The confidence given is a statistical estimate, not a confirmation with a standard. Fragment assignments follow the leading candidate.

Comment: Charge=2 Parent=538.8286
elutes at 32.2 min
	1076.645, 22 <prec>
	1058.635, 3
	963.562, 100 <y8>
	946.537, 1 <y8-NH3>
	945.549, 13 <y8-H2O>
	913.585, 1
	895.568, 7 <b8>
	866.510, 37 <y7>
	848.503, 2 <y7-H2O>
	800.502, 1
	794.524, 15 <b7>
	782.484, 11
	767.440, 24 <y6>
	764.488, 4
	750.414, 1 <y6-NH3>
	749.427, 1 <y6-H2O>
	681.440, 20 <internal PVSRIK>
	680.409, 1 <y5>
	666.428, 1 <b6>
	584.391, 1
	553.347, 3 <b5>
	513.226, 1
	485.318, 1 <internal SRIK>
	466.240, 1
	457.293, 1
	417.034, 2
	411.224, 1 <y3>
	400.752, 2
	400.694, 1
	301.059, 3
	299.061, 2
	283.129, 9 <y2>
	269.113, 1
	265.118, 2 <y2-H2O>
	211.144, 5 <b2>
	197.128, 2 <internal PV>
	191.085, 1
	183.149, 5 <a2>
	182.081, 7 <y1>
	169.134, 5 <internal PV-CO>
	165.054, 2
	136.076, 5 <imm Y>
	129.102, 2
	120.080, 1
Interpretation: LPVSRIKTY 99%
Formula: C50H85N13O13
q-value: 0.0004
Precursor neutral mass: 1075.643 Da
Order taken from the database: none

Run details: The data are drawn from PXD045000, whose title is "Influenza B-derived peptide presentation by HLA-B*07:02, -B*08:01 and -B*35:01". The sample was obtained from Homo sapiens. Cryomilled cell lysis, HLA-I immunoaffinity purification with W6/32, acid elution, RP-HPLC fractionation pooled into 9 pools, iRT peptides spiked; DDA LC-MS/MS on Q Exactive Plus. No protease was added before measurement.